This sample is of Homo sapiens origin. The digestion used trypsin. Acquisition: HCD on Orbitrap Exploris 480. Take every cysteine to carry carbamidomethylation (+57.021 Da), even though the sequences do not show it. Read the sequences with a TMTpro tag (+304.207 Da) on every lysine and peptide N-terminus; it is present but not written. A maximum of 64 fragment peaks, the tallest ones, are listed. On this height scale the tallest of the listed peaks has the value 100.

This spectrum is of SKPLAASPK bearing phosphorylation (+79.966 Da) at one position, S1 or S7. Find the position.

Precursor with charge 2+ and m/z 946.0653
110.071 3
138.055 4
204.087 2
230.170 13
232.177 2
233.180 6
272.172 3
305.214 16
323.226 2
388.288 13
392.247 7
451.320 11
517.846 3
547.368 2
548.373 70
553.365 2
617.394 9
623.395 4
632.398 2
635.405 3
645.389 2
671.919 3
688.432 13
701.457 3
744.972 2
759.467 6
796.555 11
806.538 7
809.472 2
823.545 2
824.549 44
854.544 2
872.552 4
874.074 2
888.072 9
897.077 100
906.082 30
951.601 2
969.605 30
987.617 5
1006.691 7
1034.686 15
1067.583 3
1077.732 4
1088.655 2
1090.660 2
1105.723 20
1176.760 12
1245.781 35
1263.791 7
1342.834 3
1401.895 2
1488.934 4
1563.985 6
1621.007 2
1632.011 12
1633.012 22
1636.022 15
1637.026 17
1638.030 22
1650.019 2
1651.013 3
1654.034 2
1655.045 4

The modification lies on S7, hence SKPLAAS(ph)PK. b2+ at 824.549, b4+ at 1034.686 and b5+ at 1105.723: consistent with S7, not with S1.

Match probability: 99%
Peak identities: 305.214 = whole tag, 392.247 = b1+, 451.320 = y1+, 517.846 = b4++, 548.373 = y2+, 553.365 = b5++, 617.394 = y3-H3PO4+, 623.395 = b7-H3PO4++, 671.919 = b8-H3PO4++, 688.432 = y4-H3PO4+, 701.457 = y8-H3PO4++, 759.467 = y5-H3PO4+, 796.555 = a2+, 806.538 = b2-H2O+, 824.549 = b2+, 872.552 = y6-H3PO4+, 897.077 = p-H3PO4++, 969.605 = y7-H3PO4+, 1006.691 = a4+, 1034.686 = b4+, 1067.583 = y7+, 1077.732 = a5+, 1105.723 = b5+, 1176.760 = b6+, 1245.781 = b7-H3PO4+, 1342.834 = b8-H3PO4+, 1401.895 = y8-H3PO4+